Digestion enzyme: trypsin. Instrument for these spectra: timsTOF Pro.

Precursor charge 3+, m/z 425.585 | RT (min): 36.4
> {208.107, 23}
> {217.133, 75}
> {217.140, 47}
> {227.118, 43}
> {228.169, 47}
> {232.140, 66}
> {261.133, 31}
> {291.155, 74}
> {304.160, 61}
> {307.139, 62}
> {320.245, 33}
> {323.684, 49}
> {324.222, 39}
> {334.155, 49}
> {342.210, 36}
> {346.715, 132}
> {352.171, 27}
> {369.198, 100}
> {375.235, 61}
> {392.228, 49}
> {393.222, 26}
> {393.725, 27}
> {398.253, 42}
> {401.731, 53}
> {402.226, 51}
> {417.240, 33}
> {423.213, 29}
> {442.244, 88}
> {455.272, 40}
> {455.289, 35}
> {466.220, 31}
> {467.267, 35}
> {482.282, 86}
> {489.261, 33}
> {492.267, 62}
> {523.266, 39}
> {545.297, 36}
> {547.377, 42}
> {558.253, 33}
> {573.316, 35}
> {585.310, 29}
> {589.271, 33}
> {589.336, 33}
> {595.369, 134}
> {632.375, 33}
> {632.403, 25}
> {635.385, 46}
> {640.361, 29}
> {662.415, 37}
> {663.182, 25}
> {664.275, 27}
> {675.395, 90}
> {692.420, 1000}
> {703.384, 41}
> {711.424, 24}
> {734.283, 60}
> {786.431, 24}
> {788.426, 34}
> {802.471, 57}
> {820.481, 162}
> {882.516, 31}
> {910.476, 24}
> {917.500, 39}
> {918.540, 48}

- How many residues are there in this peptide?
  It contains 11 residues.

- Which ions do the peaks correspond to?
  232.140: y2
369.198: y3
482.282: y4
595.369: y5
692.420: y6
346.715: y6++
820.481: y7
455.272: b4
352.171: y3-NH3
675.395: y6-NH3
402.226: y7-NH3++
227.118: b2-H2O
217.140: a2

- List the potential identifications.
  MLLPQPLIHGR - 0.99

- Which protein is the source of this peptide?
  Sugar fermentation stimulation protein homolog (sfsA, B8H0Z4), residues 1 to 11.

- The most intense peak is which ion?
  mz=692.420; ion=y6; description=the last 6 residues (PLIHGR), charge 1+

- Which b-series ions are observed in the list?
  b4.